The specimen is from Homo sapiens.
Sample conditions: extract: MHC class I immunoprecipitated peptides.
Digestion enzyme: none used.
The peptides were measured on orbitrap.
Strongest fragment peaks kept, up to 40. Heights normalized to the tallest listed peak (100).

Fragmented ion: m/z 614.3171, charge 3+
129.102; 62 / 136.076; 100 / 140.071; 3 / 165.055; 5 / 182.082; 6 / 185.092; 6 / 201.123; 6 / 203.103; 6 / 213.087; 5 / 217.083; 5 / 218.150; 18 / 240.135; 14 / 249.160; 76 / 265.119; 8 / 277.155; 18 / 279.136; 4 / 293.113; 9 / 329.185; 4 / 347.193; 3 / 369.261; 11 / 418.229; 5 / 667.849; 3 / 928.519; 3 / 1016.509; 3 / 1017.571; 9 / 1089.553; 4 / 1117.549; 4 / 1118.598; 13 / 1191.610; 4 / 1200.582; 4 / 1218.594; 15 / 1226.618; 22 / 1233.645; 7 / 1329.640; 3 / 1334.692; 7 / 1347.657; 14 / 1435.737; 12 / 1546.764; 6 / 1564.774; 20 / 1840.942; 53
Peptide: LYETTDTTTRLQAEKA
How sure: high
Modified residues: none | Chemical formula: C78H129N21O30 | Precursor mass error: +4.4 ppm | Matched intensity: 57% | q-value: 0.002 | From protein: Exportin-7 (XPO7, Q9UIA9) | Position in protein: 18-33 | Organism: Homo sapiens | Precursor neutral mass: 1839.929 Da | Order taken from the database: L1-Y2, D6-T7, T8-Q12, K15-A16
Explained peaks:
ion	m/z
imm. Y	136.076
int TT-H2O	185.092
y2-NH3	201.123
int TT	203.103
int TD	217.083
y2	218.150
a2	249.160
int YE-CO	265.119
b2	277.155
int YE	293.113
y3-H2O	329.185
y3	347.193
y4	418.229
y12^2	667.849
y9	1017.571
y11	1233.645
y12	1334.692
y13	1435.737
y14-H2O	1546.764
y14	1564.774